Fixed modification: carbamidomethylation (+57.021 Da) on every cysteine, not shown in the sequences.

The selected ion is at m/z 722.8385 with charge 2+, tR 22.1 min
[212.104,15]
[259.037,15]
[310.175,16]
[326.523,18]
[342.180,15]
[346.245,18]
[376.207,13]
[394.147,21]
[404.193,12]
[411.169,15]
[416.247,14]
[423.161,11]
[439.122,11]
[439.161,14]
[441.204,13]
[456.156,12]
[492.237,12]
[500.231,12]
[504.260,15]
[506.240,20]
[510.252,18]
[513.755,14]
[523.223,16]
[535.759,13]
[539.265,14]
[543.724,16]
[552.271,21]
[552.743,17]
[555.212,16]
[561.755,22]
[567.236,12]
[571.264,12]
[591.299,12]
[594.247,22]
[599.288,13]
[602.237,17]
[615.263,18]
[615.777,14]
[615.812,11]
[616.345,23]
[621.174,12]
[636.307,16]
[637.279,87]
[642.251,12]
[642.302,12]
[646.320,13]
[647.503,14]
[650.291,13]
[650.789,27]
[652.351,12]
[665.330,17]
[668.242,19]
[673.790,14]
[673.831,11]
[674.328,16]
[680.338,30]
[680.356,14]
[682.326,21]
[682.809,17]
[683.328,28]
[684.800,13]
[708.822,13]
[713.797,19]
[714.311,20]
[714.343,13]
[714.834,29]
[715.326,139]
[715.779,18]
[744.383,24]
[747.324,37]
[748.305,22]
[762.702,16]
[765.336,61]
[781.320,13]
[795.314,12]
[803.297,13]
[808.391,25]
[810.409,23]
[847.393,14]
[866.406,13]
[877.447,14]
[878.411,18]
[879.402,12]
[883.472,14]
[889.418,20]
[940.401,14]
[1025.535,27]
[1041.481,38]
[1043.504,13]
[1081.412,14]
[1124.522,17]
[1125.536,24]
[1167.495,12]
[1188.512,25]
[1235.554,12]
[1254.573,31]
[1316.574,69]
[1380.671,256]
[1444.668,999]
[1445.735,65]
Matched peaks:
506.240,y4
637.279,y5
765.336,y6
878.411,y7
1041.481,y8
1188.512,y9
1316.574,y10
404.193,b3
680.338,b5
808.391,b6
748.305,y6-NH3
1124.522,y9-CH4SO
616.345,b5-CH4SO
714.311,p-NH3^2
1444.668,p
Peptide: KQM[Oxidation]YLQMNNMK
ID confidence: 90%
Formula: C60H101N17O18S3
Theoretical neutral mass: 1443.6673 Da
Precursor error: -3.3 ppm
Backbone bonds with an ion: 7 of 10
Observed mass: 1443.662 Da
Order not shown by the fragments: N8-K11

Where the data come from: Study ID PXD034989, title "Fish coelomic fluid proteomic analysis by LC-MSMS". Proteolysis: trypsin. Source instrument: timsTOF Pro.